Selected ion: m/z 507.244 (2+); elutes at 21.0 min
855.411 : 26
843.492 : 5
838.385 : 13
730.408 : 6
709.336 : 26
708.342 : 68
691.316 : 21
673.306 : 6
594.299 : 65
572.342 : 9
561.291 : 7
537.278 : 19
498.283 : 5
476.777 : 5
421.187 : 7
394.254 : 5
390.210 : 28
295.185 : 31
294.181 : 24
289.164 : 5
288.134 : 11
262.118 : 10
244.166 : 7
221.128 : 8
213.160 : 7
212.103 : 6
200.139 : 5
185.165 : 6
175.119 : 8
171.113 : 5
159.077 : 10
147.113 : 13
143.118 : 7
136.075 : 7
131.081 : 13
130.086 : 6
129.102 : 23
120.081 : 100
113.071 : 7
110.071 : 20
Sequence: GTFNGFTNR
Chance of being right: 0.99
Other candidates: none close
Molecular formula: C44H64N14O14; Theoretical neutral mass: 1012.4726 Da; Protein: Endonuclease/exonuclease/phosphatase (Celly_2513, F0RI49); Location: 226-234; Species: Cellulophaga lytica
Marked peaks: immonium F (120.081), a2 (131.081), b2 (159.077), y1 (175.119), int(FN) (262.118), b3-H2O (288.134), y2 (289.164), y3 (390.210), y4 (537.278), y5 (594.299), y6-NH3 (691.316), y6 (708.342), y7-NH3 (838.385), y7 (855.411)

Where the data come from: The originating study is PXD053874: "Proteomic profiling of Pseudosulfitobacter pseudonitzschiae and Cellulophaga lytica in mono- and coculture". The study's record names Cellulophaga lytica and Pseudosulfitobacter pseudonitzschiae. The proteins had been digested by trypsin. Instrument: Orbitrap Exploris 480, HCD.